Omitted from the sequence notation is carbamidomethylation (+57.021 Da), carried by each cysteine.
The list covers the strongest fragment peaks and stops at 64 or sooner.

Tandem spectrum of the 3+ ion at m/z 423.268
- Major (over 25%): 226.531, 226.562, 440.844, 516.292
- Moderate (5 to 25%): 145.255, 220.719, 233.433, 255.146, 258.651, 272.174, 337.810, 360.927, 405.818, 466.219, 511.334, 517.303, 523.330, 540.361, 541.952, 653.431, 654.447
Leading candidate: KLALNLVPFPR
Certainty: high, 90%
Next best: none close
PTMs: none
Calculated monoisotopic mass: 1266.7812 Da
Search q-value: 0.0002
Residues whose order the peaks leave open: K1-N5, P8-F9, P10-R11
Labelled peaks:
272.174  y2
516.292  y4
258.651  y4++
540.361  b5
653.431  b6
255.146  y2-NH3
523.330  b5-NH3

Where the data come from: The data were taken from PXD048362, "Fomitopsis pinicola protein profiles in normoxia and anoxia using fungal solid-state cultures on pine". The analysed material came from Fomitopsis pinicola. The peptides come from proteins digested with trypsin. MS instrument: Orbitrap Exploris 480.